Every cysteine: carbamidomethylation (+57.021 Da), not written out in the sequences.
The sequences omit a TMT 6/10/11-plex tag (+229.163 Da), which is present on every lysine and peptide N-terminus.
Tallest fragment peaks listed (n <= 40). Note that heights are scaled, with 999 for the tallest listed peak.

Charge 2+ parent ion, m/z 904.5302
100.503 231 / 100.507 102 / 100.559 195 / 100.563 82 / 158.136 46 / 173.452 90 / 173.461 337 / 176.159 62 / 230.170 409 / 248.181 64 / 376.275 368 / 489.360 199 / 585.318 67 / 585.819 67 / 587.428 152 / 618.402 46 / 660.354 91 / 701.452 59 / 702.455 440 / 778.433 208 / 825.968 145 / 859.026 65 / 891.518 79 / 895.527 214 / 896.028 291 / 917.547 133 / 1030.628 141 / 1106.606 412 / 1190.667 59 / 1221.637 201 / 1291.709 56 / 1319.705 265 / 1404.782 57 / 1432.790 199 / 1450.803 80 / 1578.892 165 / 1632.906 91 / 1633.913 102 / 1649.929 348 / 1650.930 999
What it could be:
1) KDSQICELK (0.99)
Modifications: only the fixed ones; Theoretical neutral mass: 1807.0482 Da; Precursor neutral mass: 1807.046 Da; Order not shown by the fragments: S3-Q4
Assigned peaks:
100.503 231 ? / 100.507 102 ? / 100.559 195 ? / 100.563 82 ? / 158.136 46 ? / 173.452 90 ? / 173.461 337 ? / 176.159 62 ? / 230.170 409 tag ion / 248.181 64 ? / 376.275 368 y1+ / 489.360 199 y2+ / 585.318 67 ? / 585.819 67 ? / 587.428 152 b1+ / 618.402 46 y3+ / 660.354 91 b7++ / 701.452 59 ? / 702.455 440 b2+ / 778.433 208 y4+ / 825.968 145 ? / 859.026 65 ? / 891.518 79 y5+ / 895.527 214 precursor-H2O++ / 896.028 291 precursor-H2O++ M+1 / 917.547 133 b4+ / 1030.628 141 b5+ / 1106.606 412 y7+ / 1190.667 59 b6+ / 1221.637 201 y8+ / 1291.709 56 a7+ / 1319.705 265 b7+ / 1404.782 57 ? / 1432.790 199 b8+ / 1450.803 80 ? / 1578.892 165 ? / 1632.906 91 ? / 1633.913 102 ? / 1649.929 348 ? / 1650.930 999 ?

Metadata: Origin (species): Homo sapiens. Sample conditions: material: sperm from semen; clinical group: normal. Proteins were cut into peptides with trypsin. MS2 spectra: HCD, acquired on Orbitrap Fusion.